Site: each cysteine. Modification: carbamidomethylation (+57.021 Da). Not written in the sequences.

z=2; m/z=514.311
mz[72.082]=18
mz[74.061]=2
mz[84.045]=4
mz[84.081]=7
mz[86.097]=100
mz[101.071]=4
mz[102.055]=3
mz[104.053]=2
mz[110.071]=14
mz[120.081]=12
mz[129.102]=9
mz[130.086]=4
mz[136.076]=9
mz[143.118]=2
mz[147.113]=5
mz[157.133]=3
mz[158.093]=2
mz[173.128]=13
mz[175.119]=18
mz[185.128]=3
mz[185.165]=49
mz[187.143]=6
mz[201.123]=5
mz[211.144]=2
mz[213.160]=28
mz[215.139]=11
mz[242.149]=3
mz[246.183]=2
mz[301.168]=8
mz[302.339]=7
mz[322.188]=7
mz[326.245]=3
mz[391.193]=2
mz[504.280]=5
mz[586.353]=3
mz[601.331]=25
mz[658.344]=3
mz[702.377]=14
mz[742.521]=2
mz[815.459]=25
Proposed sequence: LVITPLTDR
P(correct): 70%
Other candidates: LVLTPLTDR (prob. 30%)
The sequence fits with Ile and with Leu.
Neutral mass: 1026.607 Da
Peak annotations (best match):
175.119: y1
391.193: y3
504.280: y4
601.331: y5
301.168: y5^2+
702.377: y6
815.459: y7
213.160: b2
326.245: b3
158.093: y1-NH3
185.165: a2
187.143: internal-IT-CO
211.144: internal-PL
215.139: internal-IT
72.082: V immonium
74.061: T immonium
86.097: L/I immonium

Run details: This one is from Giardia duodenalis assemblage B. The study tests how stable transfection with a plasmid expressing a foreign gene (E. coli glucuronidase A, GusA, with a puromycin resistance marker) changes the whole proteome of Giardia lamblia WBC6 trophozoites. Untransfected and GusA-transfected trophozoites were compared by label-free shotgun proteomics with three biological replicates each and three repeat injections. The peptides come from proteins digested with trypsin. Spectra were acquired by HCD fragmentation; the instrument was Q Exactive HF.